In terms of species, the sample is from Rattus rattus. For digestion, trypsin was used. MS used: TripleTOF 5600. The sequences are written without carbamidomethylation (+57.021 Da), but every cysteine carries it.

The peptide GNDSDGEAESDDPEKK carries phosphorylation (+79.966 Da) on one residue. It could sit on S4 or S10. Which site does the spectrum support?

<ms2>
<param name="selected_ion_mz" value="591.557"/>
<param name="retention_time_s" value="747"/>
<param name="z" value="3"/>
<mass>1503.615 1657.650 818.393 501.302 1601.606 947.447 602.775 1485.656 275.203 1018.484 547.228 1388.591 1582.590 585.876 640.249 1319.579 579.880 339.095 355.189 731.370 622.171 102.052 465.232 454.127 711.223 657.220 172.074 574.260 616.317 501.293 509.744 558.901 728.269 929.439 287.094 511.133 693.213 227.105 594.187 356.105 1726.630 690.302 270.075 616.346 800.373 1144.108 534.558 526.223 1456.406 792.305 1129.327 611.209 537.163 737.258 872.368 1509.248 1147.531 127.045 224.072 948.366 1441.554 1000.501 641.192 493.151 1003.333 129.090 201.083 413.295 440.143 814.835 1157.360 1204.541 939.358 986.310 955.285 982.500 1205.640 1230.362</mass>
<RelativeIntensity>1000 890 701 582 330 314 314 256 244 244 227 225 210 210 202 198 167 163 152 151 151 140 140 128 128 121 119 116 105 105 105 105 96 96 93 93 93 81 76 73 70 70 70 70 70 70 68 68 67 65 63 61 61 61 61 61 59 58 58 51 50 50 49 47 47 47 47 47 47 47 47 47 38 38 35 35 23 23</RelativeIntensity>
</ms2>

Putting the modification on S4 matches y11^2 at 602.775, y7 at 818.393 and y8 at 947.447; putting it on S10 does not. S4 is the modified position, so the peptide reads GNDS(+79.97)DGEAESDDPEKK.

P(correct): 99%
Interpreted peaks:
mz,ion
172.074,b2
227.105,PE internal
270.075,b3-NH3
275.203,y2
287.094,b3
501.302,y4
509.744,y9^2
558.901,p-H3PO4^3
574.260,y10^2
585.876,p-NH3^3
602.775,y11^2
616.346,y5
657.220,b7-H3PO4
728.269,b8-H3PO4
731.370,y6
792.305,y14-H2O^2
800.373,y7-H2O
818.393,y7
929.439,y8-H2O
947.447,y8
955.285,b9
1018.484,y9
1147.531,y10
1157.360,b11
1204.541,y11
1319.579,y12
1388.591,y13-H3PO4
1503.615,y14-H3PO4
1601.606,y14